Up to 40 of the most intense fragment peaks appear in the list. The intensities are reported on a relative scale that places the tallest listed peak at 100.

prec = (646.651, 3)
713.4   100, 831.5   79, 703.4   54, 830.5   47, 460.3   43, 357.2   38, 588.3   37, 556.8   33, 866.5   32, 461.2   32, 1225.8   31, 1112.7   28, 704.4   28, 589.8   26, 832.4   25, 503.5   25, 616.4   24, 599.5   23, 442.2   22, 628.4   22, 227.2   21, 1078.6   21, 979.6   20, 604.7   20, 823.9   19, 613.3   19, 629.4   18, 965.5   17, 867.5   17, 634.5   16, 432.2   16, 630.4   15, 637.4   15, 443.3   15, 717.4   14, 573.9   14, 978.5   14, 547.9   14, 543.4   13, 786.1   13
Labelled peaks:
y3 432.2
y4 503.5
y5 616.4
y6 713.4
y14²⁺ 823.9
b7²⁺ 442.2
b9 1112.7
b9²⁺ 556.8
b10 1225.8
b10²⁺ 613.3
y5-NH3 599.5
b6-H2O 717.4
b8-H2O 979.6
b9-H2O²⁺ 547.9
Best candidate: (+57.02)-AYTGREFDDLPLAEQR
Confidence in the match: 35%
Runners-up: nothing close

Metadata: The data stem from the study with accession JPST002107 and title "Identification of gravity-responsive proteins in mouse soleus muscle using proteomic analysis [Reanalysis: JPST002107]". organism=Mus musculus. Recorded for this sample: strain: C57BL/6J; material: soleus muscle; treatment: spaceflight. The enzyme used for digestion was trypsin. Instrument for these spectra: LTQ Orbitrap Elite. Low-resolution MS/MS; allow 0.5 m/z on fragment masses.